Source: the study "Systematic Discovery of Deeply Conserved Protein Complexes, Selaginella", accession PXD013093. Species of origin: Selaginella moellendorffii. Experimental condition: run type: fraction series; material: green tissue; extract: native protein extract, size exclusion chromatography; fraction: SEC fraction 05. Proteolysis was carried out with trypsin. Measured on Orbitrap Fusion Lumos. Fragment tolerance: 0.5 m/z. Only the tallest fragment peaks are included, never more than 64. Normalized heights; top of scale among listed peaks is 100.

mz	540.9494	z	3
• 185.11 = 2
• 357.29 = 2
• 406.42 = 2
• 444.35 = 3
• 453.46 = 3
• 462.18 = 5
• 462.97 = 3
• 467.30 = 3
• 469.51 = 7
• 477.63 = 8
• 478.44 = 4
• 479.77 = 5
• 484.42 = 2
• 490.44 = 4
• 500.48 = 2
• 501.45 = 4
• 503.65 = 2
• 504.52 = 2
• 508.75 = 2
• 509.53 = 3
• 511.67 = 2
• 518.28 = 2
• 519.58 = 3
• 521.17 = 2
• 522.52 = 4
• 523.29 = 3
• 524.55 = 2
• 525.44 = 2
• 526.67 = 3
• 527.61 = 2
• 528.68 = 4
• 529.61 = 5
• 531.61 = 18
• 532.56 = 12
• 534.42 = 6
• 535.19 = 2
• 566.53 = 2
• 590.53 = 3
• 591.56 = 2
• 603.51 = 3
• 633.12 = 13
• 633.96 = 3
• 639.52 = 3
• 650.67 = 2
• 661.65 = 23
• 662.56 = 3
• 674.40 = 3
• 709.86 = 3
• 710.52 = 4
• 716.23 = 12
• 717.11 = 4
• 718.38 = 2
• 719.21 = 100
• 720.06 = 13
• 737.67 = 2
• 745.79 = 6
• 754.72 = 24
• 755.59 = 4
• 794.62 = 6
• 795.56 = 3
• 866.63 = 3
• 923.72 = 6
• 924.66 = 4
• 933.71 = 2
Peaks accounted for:
| m/z | ion |
|---|---|
| 469.51 | y8^2 |
| 633.12 | y11^2 +PDD |
| 661.65 | y12^2 +G |
| 719.21 | y13^2 +D |
| 754.72 | y14^2 +A |
| 185.11 | b2 +IA |
Best hit: IADGPDDVHLQTIAR [90%]
Modified residues: none; Calculated mass: 1619.8267 Da; Matched intensity: 43%; Bond coverage: 5 of 14; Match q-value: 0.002; Residues whose order the peaks leave open: P5-D7, V8-R15